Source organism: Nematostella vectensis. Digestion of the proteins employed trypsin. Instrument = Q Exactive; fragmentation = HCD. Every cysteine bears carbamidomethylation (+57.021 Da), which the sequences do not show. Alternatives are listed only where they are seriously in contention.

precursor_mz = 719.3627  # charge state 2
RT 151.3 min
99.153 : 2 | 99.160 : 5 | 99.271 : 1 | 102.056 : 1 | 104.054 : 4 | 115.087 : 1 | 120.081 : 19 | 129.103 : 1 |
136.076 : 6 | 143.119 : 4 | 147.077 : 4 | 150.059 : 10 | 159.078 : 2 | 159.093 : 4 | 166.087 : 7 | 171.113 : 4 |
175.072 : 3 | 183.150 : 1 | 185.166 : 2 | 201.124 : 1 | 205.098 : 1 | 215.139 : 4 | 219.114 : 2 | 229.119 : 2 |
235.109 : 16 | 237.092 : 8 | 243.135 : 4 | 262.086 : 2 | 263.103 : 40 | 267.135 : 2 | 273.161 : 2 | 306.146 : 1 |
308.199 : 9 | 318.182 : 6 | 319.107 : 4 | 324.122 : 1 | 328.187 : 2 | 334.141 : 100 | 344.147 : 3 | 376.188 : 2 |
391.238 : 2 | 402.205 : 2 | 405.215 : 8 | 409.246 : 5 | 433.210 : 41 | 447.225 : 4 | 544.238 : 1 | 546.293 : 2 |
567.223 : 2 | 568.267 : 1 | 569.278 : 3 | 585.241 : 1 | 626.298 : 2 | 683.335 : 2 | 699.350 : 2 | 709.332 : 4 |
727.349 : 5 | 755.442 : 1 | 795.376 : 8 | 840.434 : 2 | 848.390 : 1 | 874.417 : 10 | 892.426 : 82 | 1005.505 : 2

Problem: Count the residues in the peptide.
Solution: It has 13 residues.

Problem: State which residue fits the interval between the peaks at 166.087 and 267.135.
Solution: With a residue mass of 101.048, threonine (T) matches the gap of 101.048.

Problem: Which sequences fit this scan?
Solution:
1. DFAVIPPLTCGTF - 99%

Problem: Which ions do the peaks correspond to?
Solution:
mz,ion
166.087,y1
267.135,y2
585.241,y5
795.376,y7
892.426,y8
1005.505,y9
263.103,b2
334.141,b3
433.210,b4
546.293,b5
567.223,y5-H2O
874.417,y8-H2O
235.109,a2
306.146,a3
405.215,a4
143.119,int. AV-CO
159.078,int. GT
171.113,int. AV
215.139,int. LT
219.114,int. FA
262.086,int. TC
308.199,int. IPP
318.182,int. FAV
319.107,int. TCG
409.246,int. PPLT
569.278,int. PPLTC
626.298,int. PPLTCG
120.081,immonium F

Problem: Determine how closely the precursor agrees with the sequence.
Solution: The expected m/z is 719.3578, making the error +6.9 ppm.

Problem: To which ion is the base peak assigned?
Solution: Ion b3 is the peak at m/z 334.141: the first 3 residues (DFA), charge 1+.